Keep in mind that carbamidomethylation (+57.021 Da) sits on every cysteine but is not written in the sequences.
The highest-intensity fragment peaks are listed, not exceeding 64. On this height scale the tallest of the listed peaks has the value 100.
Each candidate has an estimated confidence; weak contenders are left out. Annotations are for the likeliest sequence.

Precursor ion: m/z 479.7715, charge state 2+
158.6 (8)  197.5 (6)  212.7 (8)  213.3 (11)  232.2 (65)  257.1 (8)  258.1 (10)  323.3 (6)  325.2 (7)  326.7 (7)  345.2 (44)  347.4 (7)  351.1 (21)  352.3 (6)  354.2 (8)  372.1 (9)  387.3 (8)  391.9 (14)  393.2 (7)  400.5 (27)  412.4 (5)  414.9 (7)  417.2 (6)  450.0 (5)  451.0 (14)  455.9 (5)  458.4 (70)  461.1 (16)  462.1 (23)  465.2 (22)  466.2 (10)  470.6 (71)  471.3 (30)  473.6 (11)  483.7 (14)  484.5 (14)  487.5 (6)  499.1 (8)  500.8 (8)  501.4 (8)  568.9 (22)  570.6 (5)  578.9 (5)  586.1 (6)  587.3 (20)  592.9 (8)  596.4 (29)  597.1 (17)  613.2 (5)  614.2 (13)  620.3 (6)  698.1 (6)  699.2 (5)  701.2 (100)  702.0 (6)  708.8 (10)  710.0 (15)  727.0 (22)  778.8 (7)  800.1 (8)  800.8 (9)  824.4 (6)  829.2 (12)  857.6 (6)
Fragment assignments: 701.2 [y6+], 470.6 [precursor-H2O++], 458.4 [y4+], 232.2 [y2+], 345.2 [y3+], 351.1 [y6++], 587.3 [y5+], 597.1 [b6-NH3+], 614.2 [b6+], 258.1 [b3+], 372.1 [b4+], 354.2 [b4-H2O+], 702.0 [y6+ M+1], 857.6 [y8+]
ID: TGVNELLGR (almost certain, 99%)
Modifications: none
Monoisotopic mass: 957.5243 Da
Mass error: +4.3 ppm
Explained intensity: 47%
Measured neutral mass: 957.528 Da
Residues the ladder does not order: G2-V3, G8-R9

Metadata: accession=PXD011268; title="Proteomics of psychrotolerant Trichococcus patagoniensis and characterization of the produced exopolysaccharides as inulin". Species of origin: Trichococcus patagoniensis. Sample conditions: strain: DSM 18806T; material: cells; treatment: growth at 0 °C; extract: French press lysate, in-gel tryptic digest; fraction: gel slice d. Enzyme: trypsin. Mass spectrometer LTQ Orbitrap, fragmentation CID. Fragment masses are of low resolution, good to about 0.5 m/z.